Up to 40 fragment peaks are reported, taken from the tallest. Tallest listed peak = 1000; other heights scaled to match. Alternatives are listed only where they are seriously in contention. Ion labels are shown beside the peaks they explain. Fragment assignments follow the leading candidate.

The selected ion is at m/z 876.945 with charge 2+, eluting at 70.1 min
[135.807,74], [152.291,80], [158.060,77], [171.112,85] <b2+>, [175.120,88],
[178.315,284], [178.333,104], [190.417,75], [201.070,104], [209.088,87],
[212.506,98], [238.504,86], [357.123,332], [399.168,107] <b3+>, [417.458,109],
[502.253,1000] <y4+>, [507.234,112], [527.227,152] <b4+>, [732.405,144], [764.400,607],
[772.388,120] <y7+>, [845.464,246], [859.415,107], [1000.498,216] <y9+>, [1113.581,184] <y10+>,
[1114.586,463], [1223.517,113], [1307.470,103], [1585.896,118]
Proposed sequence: AVC(nem)QILEVNGVPEEK
ID confidence: very high
Elemental formula: C76H125N19O26S
Theoretical neutral mass: 1751.8764 Da
Share of listed intensity explained: 34%
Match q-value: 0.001

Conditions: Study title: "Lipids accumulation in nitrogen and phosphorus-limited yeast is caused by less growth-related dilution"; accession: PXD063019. Species in the dataset: Yarrowia lipolytica and Rhodotorula toruloides. Conditions of this sample: strain: IFO0880; material: cells; method: label-free data-dependent acquisition, Orbitrap Fusion Lumos. The sample was digested using trypsin. Note that fragmentation was by HCD.